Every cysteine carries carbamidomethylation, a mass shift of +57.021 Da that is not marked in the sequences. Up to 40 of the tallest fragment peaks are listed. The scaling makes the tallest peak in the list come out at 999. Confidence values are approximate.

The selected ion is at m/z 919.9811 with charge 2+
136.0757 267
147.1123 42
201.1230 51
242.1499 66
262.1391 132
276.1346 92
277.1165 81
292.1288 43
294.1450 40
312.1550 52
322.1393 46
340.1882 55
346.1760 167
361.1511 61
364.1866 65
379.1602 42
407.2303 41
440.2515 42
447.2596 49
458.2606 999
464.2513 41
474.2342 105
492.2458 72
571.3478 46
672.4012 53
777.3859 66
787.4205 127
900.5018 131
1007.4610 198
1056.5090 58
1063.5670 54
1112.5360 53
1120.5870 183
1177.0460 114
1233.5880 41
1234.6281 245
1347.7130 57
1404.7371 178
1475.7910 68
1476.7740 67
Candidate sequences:
  ISYAGLNGYIDTIPVDK (very strong)
Modified residues: none; Monoisotopic mass: 1837.9462 Da; Share of listed intensity explained: 74%; Backbone bonds with an ion: 13 of 16; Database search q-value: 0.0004; Protein's organism: Synechocystis sp.; Measured neutral mass: 1837.948 Da; Peptide ends: one end was not made by the enzyme; Order taken from the database: I1-S2, D11-T12, P14-V15
Ion assignments: y1 (147.1123) | y2 (262.1391) | y4 (458.2606) | y5 (571.3478) | y7 (787.4205) | y8 (900.5018) | y9 (1063.5670) | y10 (1120.5870) | y11 (1234.6281) | y12 (1347.7130) | y13 (1404.7371) | b2 (201.1230) | b3 (364.1866) | b5 (492.2458) | y4-H2O (440.2515) | b3-H2O (346.1760) | b5-H2O (474.2342) | a5 (464.2513) | internal AGL (242.1499) | internal YAG (292.1288) | internal PVD (312.1550) | internal SYA (322.1393) | internal SYAG (379.1602) | Y immonium (136.0757)

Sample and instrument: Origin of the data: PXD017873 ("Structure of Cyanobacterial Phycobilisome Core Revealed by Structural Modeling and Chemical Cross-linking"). Sample source (organism): Synechocystis sp. PCC 6803 substr. GT-S. Sample details: treatment: BS3 chemical cross-linking. Digestion enzyme: trypsin. The experiment used Q Exactive HF as its mass spectrometer.